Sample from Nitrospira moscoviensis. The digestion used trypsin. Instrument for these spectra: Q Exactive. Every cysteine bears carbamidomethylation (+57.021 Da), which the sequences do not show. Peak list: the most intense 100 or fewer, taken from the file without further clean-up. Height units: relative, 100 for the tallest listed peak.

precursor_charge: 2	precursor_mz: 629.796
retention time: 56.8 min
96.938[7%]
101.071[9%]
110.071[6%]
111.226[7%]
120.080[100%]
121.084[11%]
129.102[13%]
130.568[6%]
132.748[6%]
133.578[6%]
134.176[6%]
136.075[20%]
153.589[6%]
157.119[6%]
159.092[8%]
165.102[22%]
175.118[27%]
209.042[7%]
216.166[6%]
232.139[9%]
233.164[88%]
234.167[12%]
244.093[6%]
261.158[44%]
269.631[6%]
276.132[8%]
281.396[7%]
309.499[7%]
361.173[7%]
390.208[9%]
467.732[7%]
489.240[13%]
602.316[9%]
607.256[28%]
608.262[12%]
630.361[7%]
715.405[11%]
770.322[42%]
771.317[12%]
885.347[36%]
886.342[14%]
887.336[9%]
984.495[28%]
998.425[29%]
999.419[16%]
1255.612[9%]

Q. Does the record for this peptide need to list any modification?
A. No modifications to list.

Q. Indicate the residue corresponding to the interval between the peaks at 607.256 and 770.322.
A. Observed difference: 163.066. Matching residue: tyrosine (Y). Residue mass: 163.063.

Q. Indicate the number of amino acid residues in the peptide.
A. Number of residues: 11.

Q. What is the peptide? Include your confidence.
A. LFLDYGCGTGR
ID confidence: almost certain

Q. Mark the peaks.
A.
175.118  y1
232.139  y2
390.208  y4
607.256  y6
770.322  y7
885.347  y8
998.425  y9
261.158  b2
233.164  a2
120.080  immonium F
136.075  immonium Y
121.084  immonium F iso1
234.167  a2 iso1
608.262  y6 iso1

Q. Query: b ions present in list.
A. b2.

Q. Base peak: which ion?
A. That peak, m/z 120.080, is immonium F: the immonium ion of phenylalanine.